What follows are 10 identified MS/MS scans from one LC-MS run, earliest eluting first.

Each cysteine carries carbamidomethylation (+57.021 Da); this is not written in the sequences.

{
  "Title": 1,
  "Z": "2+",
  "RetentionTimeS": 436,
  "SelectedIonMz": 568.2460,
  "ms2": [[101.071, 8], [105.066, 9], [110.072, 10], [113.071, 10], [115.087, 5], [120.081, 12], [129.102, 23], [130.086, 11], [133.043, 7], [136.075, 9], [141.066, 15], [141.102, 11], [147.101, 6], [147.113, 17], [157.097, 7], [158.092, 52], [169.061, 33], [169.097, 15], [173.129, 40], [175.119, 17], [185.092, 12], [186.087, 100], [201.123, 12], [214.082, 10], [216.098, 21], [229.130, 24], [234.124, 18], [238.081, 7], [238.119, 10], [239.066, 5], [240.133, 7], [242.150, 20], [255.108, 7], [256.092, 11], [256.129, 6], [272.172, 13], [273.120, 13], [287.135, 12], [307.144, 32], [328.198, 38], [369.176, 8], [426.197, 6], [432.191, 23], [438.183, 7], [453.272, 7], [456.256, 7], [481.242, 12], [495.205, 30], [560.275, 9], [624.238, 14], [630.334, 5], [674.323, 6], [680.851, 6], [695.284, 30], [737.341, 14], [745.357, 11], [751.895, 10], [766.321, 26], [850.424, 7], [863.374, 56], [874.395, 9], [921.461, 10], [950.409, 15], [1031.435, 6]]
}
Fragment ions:
147.11,y1
307.14,y2
438.18,y3
495.21,y4
695.28,y6
766.32,y7
863.37,y8
432.19,y8²⁺
950.41,y9
186.09,b2
273.12,b3
129.10,y1-H2O
130.09,y1-NH3
169.06,b2-NH3
255.11,b3-H2O
256.09,b3-NH3
158.09,a2
141.10,internal-PA-CO
157.10,internal-SP-CO
169.10,internal-PA
185.09,internal-SP
238.12,internal-ASP-H2O
240.13,internal-PAA
256.13,internal-ASP
369.18,internal-PAAE
426.20,internal-PAAEG
133.04,C(cam) immonium
Leading candidate: NASPAAEGMCK
Confidence: very strong
Could also be: n/a
Elemental formula: C44H74N14O17S2
Bonds covered: 8 of 10
Protein's organism: Chlamydomonas reinhardtii
Order taken from the database: N1-A2, A6-E7

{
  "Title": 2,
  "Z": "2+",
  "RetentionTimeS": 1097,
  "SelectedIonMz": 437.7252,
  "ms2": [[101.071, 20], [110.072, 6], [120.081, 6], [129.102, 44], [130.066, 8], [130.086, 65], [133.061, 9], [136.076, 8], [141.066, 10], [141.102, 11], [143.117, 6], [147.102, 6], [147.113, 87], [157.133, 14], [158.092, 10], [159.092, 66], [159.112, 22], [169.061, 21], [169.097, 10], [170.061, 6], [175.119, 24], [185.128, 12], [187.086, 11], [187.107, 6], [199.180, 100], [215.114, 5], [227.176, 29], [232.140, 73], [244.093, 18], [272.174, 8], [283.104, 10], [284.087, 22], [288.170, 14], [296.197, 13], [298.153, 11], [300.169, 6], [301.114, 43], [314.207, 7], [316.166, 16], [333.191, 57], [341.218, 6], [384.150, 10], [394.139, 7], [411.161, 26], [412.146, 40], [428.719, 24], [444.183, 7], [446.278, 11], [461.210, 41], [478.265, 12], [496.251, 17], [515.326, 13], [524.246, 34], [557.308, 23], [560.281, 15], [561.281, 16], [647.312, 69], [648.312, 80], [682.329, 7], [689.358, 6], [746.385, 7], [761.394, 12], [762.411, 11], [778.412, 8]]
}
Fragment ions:
147.11,y1
333.19,y2
446.28,y3
689.36,y5
746.39,y6
301.11,b3
129.10,y1-H2O
130.09,y1-NH3
316.17,y2-NH3
557.31,y4-NH3
169.06,b2-NH3
283.10,b3-H2O
284.09,b3-NH3
411.16,b4-H2O
412.15,b4-NH3
524.25,b5-H2O
101.07,a1
158.09,a2
428.72,prec-H2O²⁺
244.09,internal-DQ
272.17,internal-LW-CO
300.17,internal-LW
159.09,W immonium
Leading candidate: QGDQLWK
Confidence: very strong
Could also be: n/a
Elemental formula: C39H59N11O12
Bonds covered: 6 of 6
Protein's organism: Chlamydomonas reinhardtii
Order taken from the database: none
Probably mixed in: LLSVGGDGR [z=2] - y1 175.12, b2 227.18, y2 232.14, b3 314.21, y5 461.21, y6 560.28, y7 647.31

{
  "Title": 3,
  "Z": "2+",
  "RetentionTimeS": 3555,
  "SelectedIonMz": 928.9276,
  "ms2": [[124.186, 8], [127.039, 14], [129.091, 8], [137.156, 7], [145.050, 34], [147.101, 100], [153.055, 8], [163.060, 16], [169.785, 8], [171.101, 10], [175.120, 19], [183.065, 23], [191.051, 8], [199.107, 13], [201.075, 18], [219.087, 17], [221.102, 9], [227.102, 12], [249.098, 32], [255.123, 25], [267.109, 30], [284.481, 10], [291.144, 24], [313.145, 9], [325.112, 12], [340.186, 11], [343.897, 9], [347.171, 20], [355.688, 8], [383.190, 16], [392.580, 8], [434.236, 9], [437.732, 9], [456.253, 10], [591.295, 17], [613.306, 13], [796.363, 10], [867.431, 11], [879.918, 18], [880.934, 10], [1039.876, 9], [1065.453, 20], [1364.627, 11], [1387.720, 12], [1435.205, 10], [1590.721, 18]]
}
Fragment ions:
175.12,y1
591.30,y5
1065.45,y10
1364.63,y13
1590.72,y15
267.11,b2
249.10,b2-H2O
340.19,internal-PEL
Leading candidate: EHPELSVGSNTDGMEVR
Confidence: strong
Could also be: n/a
Elemental formula: C75H121N23O30S
Bonds covered: 5 of 16
Protein's organism: Chlamydomonas reinhardtii
Order taken from the database: E1-H2, P3-E4, L5-V7, G8-D12, G13-V16

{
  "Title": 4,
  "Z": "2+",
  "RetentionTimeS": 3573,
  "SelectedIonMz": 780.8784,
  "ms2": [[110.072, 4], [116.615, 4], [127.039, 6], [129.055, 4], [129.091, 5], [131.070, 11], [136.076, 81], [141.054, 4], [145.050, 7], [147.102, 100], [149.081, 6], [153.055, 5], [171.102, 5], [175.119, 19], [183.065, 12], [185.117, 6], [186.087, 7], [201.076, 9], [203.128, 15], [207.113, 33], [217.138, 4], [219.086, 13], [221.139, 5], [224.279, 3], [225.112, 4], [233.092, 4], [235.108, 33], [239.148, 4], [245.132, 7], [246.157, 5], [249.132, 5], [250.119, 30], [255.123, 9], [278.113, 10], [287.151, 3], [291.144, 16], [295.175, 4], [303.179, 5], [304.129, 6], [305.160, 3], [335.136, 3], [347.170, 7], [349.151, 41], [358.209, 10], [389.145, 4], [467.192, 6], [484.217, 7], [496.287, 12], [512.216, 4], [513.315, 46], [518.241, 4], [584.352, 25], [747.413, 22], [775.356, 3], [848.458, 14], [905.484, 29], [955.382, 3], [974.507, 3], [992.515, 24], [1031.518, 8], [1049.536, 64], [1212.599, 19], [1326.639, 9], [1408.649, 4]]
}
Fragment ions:
175.12,y1
303.18,y2
513.32,y4
584.35,y5
747.41,y6
848.46,y7
905.48,y8
992.52,y9
1049.54,y10
1212.60,y11
1326.64,y12
235.11,b2
349.15,b3
512.22,b4
496.29,y4-NH3
974.51,y9-H2O
1031.52,y10-H2O
207.11,a2
484.22,a4
186.09,internal-AN
250.12,internal-NY-CO
278.11,internal-NY
335.14,internal-NYG
136.08,Y immonium
Leading candidate: YANYGSGTYAPLQR
Confidence: very strong
Could also be: n/a
Elemental formula: C70H101N19O22
Bonds covered: 11 of 13
Order taken from the database: Y1-A2, P11-L12

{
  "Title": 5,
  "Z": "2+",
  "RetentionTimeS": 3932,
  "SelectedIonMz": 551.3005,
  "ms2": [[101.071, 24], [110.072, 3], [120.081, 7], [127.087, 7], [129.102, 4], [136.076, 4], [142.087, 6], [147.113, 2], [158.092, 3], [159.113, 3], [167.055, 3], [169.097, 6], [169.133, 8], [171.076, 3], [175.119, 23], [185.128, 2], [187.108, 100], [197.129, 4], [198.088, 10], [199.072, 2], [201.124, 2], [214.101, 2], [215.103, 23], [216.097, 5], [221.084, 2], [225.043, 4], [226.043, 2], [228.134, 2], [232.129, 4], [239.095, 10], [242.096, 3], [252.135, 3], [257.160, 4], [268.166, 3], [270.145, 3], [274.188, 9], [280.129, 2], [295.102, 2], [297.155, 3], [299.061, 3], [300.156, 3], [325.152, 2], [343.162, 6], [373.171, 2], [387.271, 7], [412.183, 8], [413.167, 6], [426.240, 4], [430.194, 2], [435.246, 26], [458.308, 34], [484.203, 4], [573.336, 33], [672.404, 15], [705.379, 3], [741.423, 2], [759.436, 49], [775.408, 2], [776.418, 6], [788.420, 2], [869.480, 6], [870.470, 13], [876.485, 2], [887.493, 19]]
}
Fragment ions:
175.12,y1
274.19,y2
387.27,y3
458.31,y4
573.34,y5
672.40,y6
759.44,y7
887.49,y8
215.10,b2
343.16,b3
430.19,b4
158.09,y1-NH3
257.16,y2-NH3
741.42,y7-H2O
869.48,y8-H2O
870.47,y8-NH3
435.25,y8-H2O²⁺
325.15,b3-H2O
412.18,b4-H2O
413.17,b4-NH3
187.11,a2
185.13,internal-AL
198.09,internal-QS-H2O
216.10,internal-QS
228.13,internal-VQ
300.16,internal-DAL
373.17,internal-SVDA
101.07,Q immonium
Leading candidate: DVQSVDALVR
Confidence: very strong
Could also be: n/a
Elemental formula: C46H80N14O17
Bonds covered: 8 of 9
Protein's organism: Chlamydomonas reinhardtii
Order taken from the database: D1-V2

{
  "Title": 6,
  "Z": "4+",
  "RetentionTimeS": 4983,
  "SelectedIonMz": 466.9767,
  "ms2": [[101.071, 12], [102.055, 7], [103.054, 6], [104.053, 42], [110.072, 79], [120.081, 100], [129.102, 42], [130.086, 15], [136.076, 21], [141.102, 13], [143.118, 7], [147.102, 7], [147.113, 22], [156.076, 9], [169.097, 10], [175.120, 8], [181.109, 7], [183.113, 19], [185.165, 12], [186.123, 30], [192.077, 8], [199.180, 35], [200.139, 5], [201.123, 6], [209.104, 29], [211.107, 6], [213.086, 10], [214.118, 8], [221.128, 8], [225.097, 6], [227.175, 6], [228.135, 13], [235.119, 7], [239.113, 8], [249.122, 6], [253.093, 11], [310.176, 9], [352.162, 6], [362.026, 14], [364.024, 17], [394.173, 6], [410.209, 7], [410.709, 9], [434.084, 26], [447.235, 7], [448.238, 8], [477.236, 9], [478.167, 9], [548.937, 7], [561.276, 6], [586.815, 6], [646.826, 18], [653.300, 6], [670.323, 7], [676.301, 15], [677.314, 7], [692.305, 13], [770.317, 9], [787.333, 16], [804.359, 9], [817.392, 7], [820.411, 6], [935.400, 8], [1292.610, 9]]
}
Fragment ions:
147.11,y1
310.18,y2
447.24,y3
561.28,y4
676.30,y5
804.36,y6
935.40,y7
228.14,b2
129.10,y1-H2O
130.09,y1-NH3
787.33,y6-NH3
394.17,y6-NH3²⁺
211.11,b2-NH3
200.14,a2
181.11,internal-AH-CO
186.12,internal-NV-CO
209.10,internal-AH
214.12,internal-NV
221.13,internal-TF-CO
239.11,internal-HT
249.12,internal-TF
101.07,Q immonium
104.05,M immonium
110.07,H immonium
120.08,F immonium
136.08,Y immonium
Leading candidate: LNVAHTFFMQDNHYK
Confidence: very strong
Could also be: n/a
Elemental formula: C85H121N23O23S
Bonds covered: 8 of 14
Protein's organism: Chlamydomonas reinhardtii
Order taken from the database: L1-N2, V3-F8

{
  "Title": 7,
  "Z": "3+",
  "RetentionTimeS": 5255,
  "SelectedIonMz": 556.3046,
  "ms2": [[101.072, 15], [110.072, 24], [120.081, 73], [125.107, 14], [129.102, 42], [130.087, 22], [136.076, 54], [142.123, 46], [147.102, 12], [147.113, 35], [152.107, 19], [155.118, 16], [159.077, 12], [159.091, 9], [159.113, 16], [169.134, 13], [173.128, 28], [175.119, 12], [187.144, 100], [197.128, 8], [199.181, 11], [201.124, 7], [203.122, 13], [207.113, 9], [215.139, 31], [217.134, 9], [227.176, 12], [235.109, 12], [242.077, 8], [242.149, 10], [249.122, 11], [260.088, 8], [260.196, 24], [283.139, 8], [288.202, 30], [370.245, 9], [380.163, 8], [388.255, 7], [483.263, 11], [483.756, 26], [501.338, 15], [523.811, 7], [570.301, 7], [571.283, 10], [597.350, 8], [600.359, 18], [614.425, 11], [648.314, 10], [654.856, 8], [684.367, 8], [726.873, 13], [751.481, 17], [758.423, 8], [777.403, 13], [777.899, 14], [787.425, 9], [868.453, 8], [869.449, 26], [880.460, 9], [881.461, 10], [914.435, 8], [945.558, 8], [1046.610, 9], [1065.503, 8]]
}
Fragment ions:
147.11,y1
260.20,y2
388.26,y3
501.34,y4
614.43,y5
751.48,y6
945.56,y8
1046.61,y9
523.81,y9²⁺
597.35,y10²⁺
654.86,y11²⁺
726.87,y13²⁺
777.40,y14²⁺
215.14,b2
129.10,y1-H2O
130.09,y1-NH3
370.25,y3-H2O
197.13,b2-H2O
187.14,a2
242.08,internal-GSD-H2O
260.09,internal-GSD
101.07,Q immonium
110.07,H immonium
120.08,F immonium
777.90,y14²⁺ M+1
Leading candidate: LTGSDFTGHHLLQLK
Confidence: very strong
Could also be: n/a
Elemental formula: C75H119N21O22
Bonds covered: 12 of 14
Order taken from the database: G3-S4, G8-H9

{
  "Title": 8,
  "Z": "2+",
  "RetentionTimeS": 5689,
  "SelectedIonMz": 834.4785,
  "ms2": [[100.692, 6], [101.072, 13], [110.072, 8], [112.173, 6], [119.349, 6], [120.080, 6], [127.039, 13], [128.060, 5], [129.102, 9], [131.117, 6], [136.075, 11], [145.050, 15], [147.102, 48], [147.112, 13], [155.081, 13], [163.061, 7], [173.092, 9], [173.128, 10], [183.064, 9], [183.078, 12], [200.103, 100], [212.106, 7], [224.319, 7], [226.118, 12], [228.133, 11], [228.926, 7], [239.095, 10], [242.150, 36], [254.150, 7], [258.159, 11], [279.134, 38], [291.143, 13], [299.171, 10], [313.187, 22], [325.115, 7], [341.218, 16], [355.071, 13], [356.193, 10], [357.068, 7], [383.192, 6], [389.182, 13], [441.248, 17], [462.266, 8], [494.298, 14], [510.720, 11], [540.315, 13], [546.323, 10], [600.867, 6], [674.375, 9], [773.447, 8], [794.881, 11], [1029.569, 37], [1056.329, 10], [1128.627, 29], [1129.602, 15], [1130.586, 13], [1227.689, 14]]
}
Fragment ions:
147.11,y1
546.32,y5
674.38,y6
773.45,y7
1029.57,y10
1128.63,y11
1227.69,y12
200.10,b2
313.19,b3
441.25,b4
540.32,b5
129.10,y1-H2O
183.08,b2-NH3
299.17,internal-QAV
341.22,internal-IQV
356.19,internal-VGQA
101.07,Q immonium
Leading candidate: AQIQVVGQAVQTNLAK
Confidence: very strong
Could also be: n/a
Elemental formula: C72H126N22O23
Bonds covered: 9 of 15
Protein's organism: Chlamydomonas reinhardtii
Order taken from the database: A1-Q2, G7-A9, T12-A15

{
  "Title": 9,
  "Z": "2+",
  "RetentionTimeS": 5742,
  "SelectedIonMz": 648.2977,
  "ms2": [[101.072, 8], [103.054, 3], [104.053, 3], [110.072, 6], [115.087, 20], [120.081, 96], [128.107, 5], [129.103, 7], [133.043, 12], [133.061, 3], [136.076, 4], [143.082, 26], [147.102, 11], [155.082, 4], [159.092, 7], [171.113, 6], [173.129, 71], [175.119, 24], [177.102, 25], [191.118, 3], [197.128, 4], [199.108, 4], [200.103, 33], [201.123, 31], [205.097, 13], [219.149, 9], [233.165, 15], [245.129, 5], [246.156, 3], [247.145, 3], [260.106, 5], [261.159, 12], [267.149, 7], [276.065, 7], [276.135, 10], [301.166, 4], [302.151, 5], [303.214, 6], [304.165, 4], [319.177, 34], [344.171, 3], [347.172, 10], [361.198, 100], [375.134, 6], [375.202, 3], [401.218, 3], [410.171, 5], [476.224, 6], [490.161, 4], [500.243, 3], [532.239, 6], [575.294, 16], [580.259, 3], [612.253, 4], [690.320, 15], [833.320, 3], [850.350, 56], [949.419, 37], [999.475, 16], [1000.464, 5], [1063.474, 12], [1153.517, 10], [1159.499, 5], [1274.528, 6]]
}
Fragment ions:
175.12,y1
361.20,y2
476.22,y3
575.29,y4
690.32,y5
850.35,y6
949.42,y7
1153.52,y9
143.08,b2
200.10,b3
347.17,b4
344.17,y2-NH3
833.32,y6-NH3
115.09,a2
319.18,a4
177.10,internal-GF-CO
205.10,internal-GF
219.15,internal-FV-CO
247.15,internal-FV
260.11,internal-VC
276.07,internal-CD
276.14,internal-AGF
304.17,internal-GFV
375.13,internal-VCD
375.20,internal-AGFV
490.16,internal-CDVD
120.08,F immonium
133.04,C(cam) immonium
159.09,W immonium
Leading candidate: AAGFVCDVDWR
Confidence: very strong
Could also be: n/a
Elemental formula: C57H82N16O17S
Bonds covered: 9 of 10
Protein's organism: Chlamydomonas reinhardtii
Order taken from the database: none

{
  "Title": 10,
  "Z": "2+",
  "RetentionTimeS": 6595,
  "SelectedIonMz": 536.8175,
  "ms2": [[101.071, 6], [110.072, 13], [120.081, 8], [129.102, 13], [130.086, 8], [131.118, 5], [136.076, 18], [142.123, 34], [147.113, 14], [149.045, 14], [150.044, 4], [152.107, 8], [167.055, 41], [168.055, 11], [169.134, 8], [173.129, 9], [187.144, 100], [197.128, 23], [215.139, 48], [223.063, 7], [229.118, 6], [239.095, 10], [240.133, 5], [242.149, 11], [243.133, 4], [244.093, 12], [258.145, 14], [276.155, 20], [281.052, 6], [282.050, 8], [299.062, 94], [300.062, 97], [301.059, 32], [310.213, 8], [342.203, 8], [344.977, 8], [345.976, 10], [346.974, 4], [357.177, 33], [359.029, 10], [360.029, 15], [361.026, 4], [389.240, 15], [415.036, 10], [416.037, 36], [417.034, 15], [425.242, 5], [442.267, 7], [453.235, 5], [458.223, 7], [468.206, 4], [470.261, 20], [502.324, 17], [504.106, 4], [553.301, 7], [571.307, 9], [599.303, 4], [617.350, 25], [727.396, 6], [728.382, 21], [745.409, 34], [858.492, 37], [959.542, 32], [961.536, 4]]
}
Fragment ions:
147.11,y1
276.16,y2
389.24,y3
502.32,y4
617.35,y5
745.41,y6
858.49,y7
959.54,y8
215.14,b2
571.31,b5
129.10,y1-H2O
130.09,y1-NH3
258.15,y2-H2O
727.40,y6-H2O
728.38,y6-NH3
197.13,b2-H2O
310.21,b3-H2O
553.30,b5-H2O
187.14,a2
342.20,internal-DLI
357.18,internal-IQD
458.22,internal-TIQD
470.26,internal-IQDL
101.07,Q immonium
Leading candidate: ITIQDLIEK
Confidence: very strong
Could also be: n/a
Elemental formula: C48H85N11O16
Bonds covered: 8 of 8
Protein's organism: Chlamydomonas reinhardtii
Order taken from the database: none

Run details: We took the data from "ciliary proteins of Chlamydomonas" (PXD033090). Origin (species): Chlamydomonas reinhardtii. The sample: strain: 21gr (CC-1690, mt+); genotype: wild type; material: cilia. Enzymatic digestion was performed using trypsin. Fragmentation: HCD; instrument: Q Exactive HF.